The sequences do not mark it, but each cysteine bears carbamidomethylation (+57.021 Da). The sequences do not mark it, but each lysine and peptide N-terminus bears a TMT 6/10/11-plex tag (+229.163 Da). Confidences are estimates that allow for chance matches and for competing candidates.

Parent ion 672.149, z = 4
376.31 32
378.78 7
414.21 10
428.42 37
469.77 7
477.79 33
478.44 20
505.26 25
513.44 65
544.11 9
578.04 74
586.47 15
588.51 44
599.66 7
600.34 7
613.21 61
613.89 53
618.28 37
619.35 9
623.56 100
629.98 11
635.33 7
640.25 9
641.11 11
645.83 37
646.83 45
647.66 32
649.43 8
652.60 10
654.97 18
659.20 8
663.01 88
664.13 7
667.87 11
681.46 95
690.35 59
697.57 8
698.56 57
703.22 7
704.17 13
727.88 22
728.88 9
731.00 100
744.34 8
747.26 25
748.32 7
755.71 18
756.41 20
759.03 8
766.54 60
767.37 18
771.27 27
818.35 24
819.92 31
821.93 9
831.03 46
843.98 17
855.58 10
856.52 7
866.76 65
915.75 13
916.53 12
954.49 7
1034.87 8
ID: RDAALVVAEAVADKAELEK, probability 0.99
Molecular formula: C110[13C]12H208N27[15N]3O36; Theoretical neutral mass: 2684.5681 Da; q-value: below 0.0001; Species: Mus musculus; Neutral mass: 2684.567 Da
Identified fragments: 376.31 -> y1, 378.78 -> b5^2, 428.42 -> b6^2, 477.79 -> b7^2, 505.26 -> y2, 513.44 -> b8^2, 578.04 -> b9^2 or y12^3, 588.51 -> y6^2, 600.34 -> y3-H2O, 613.21 -> b10^2, 618.28 -> y3, 619.35 -> y3 iso1, 623.56 -> b14^3, 645.83 -> y7^2, 663.01 -> b11^2, 667.87 -> precursor-H2O^4, 698.56 -> b12^2, 727.88 -> b17^3, 731.00 -> y9^2, 747.26 -> y4, 748.32 -> y4 iso1, 755.71 -> b13^2, 756.41 -> b5, 766.54 -> y10^2, 818.35 -> y5, 831.03 -> y11^2, 855.58 -> b6, 866.76 -> y12^2, 954.49 -> b7, 1034.87 -> b16^2

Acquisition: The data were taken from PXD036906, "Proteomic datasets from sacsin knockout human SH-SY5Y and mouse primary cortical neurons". Organism(s): Mus musculus. Peptides were generated by digestion with trypsin. The technique used to fragment the peptides was CID. Fragment masses are of low resolution, good to about 0.5 m/z.